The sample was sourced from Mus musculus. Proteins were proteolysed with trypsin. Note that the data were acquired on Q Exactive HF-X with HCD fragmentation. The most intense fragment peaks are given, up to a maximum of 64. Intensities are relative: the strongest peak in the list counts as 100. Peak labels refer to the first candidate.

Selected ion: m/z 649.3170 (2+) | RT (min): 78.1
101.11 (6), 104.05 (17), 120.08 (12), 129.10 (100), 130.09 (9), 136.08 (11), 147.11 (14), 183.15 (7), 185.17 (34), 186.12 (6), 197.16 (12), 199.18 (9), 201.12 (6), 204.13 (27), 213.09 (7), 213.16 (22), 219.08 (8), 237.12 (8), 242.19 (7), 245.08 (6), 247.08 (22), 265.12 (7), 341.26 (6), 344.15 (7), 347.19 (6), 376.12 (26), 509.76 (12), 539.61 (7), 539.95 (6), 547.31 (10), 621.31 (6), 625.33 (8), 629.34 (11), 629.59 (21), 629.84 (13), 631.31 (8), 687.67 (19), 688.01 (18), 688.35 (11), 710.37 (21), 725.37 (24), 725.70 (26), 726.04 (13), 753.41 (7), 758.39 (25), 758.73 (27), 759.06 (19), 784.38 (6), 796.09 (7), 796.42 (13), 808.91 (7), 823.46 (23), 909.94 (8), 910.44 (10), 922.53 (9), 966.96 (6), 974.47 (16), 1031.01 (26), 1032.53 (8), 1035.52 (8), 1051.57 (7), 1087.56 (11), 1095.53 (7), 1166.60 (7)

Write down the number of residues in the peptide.
11 amino acid residues.

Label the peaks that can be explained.
y1-H2O = 129.10 | b3 = 376.12 | y7 = 823.46 | b2 = 247.08 | y6 = 710.37 | immonium M = 104.05 | y1 = 147.11 | immonium Y = 136.08 | y5 = 547.31 | y8 = 922.53 | y1-NH3 = 130.09 | a2 = 219.08 | y10 = 1166.60 | y9 = 1051.57 | int DEV = 344.15 | y3 = 347.19 | immonium K = 101.11

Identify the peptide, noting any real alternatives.
MDEVLYSIAEK, probable, 90%
Apparently also in the isolation window: GFGHIGIAVPDVYSAC[Carbamidomethyl]KR, charge 3, m/z 649.67; its peaks: y5 = 621.31 | b8 = 753.41 | y6 = 784.38 | y9 = 1095.53